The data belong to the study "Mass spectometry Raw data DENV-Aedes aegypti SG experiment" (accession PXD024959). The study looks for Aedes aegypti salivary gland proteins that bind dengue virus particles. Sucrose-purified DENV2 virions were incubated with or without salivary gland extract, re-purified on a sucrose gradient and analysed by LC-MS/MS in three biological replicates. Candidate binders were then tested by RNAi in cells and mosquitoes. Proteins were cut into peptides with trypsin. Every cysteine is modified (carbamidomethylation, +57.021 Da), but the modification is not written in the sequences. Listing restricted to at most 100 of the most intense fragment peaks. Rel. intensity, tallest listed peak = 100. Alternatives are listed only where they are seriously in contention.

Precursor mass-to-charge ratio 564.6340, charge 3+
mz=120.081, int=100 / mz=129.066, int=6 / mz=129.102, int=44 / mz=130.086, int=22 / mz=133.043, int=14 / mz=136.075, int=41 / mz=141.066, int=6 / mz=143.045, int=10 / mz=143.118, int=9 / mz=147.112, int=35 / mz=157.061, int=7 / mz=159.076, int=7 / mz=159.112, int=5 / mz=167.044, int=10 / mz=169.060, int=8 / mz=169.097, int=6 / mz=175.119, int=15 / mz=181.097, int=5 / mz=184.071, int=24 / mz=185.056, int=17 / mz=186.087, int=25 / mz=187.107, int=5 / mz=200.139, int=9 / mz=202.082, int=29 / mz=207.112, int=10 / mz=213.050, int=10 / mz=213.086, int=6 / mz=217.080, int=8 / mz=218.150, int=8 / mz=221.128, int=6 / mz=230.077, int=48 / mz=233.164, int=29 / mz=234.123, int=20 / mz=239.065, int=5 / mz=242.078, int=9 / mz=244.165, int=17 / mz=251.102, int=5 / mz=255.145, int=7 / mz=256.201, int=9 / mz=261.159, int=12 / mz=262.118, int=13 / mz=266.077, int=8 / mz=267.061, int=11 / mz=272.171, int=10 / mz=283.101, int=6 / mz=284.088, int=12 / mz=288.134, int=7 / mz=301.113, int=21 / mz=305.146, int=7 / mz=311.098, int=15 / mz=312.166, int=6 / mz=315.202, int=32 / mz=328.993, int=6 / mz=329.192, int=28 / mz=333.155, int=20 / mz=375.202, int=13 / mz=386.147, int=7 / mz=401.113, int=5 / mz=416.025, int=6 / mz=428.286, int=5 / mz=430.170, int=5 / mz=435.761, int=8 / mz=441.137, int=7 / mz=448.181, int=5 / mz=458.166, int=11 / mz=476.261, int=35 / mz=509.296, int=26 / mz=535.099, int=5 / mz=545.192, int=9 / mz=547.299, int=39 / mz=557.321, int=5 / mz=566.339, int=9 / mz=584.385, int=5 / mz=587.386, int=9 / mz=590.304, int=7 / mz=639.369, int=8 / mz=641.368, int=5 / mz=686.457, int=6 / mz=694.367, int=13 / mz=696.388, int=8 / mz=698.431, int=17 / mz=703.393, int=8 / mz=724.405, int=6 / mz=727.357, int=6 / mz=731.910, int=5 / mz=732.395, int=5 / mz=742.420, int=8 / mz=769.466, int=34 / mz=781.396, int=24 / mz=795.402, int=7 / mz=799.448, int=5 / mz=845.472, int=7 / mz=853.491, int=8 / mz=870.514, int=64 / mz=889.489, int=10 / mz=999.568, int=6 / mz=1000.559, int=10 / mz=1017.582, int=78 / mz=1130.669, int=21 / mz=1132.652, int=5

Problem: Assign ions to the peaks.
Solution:
147.112 y(1)+
218.150 y(2)+
315.202 y(3)+
428.286 y(4)+
584.385 y(5)+
698.431 y(6)+
769.466 y(7)+
870.514 y(8)+
435.761 y(8)++
1017.582 y(9)+
509.296 y(9)++
1130.669 y(10)+
639.369 y(11)++
696.388 y(12)++
731.910 y(13)++
230.077 b(2)+
301.113 b(3)+
129.102 y(1)-H2O+
130.086 y(1)-NH3+
200.139 y(2)-H2O+
853.491 y(8)-NH3+
999.568 y(9)-H2O+
1000.559 y(9)-NH3+
557.321 y(10)-NH3++
213.050 b(2)-NH3+
283.101 b(3)-H2O+
284.088 b(3)-NH3+
202.082 a(2)+
169.097 int PA
186.087 int AN
233.164 int FL-CO
234.123 int NF-CO
261.159 int FL
262.118 int NF
333.155 int ANF
375.202 int NFL
448.181 int DANF
120.081 Imm-F

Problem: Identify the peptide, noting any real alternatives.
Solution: NDANFLFTANRLPAK [high]

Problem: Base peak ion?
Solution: m/z 120.081, ion Imm-F, the immonium ion of phenylalanine.

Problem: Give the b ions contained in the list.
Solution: b2 and b3.

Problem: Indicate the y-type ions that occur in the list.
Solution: y1, y2, y3, y4, y5, y6, y7, y8, y9, y10, y11, y12 and y13.